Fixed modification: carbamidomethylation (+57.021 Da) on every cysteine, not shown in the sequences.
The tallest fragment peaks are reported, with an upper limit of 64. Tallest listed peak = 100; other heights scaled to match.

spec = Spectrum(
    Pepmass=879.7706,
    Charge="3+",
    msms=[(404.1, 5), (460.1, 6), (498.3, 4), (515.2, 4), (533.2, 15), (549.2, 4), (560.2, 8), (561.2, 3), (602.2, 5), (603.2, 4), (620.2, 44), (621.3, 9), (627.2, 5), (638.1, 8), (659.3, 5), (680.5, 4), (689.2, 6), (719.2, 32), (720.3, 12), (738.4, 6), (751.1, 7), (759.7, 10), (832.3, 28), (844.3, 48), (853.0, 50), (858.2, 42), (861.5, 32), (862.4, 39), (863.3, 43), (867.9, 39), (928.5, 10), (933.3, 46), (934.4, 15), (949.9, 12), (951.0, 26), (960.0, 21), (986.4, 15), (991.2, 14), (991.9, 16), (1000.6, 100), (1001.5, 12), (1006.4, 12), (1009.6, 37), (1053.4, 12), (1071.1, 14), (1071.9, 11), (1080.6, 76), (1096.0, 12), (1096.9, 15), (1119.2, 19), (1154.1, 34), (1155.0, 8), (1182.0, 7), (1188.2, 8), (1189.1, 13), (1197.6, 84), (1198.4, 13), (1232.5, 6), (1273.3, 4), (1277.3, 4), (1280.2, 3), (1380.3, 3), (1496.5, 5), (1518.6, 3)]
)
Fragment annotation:
- 404.1: y3 +QTR
- 533.2: y4 +E
- 620.2: y5 +S
- 719.2: y6 +V
- 832.3: y7 +L
- 933.3: y8 +T
- 1119.2: y9 +W
- 560.2: y9(2+)
- 1232.5: y10 +L
- 738.4: y12(2+) +DK
- 1000.6: y17(2+)
- 1080.6: y18(2+) +C
- 1154.1: y19(2+) +F
- 1197.6: y20(2+) +S
- 638.1: b5
- 1277.3: b11
- 1518.6: b13 +KL
- 759.7: b13(2+)
- 853.0: b14(2+) +W
- 960.0: b16(2+) +TL
- 1009.6: b17(2+) +V
- 1053.4: b18(2+) +S
- 515.2: y4-18
- 602.2: y5-18
- 460.1: b4-18
- 951.0: b16-18(2+)
- 991.9: y17-17(2+) or y17-18(2+)
- 621.3: y5 iso1
- 720.3: y6 iso1
- 934.4: y8 iso1
Likeliest peptide: N(deam)QSFCPTVNLDKLWTLVSEQTR
Reliability: 0.80
Alternative assignments: NQ(deam)SFCPTVNLDKLWTLVSEQTR, probability 0.20
Organism: Homo sapiens

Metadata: The origin of the sample is Homo sapiens. Sample conditions: strain: 293T; material: cell lysate; extract: streptavidin affinity purification. The digestion used trypsin. Acquisition instrument: LTQ Orbitrap Velos. Fragments were measured at unit resolution, so match them within 0.5 m/z.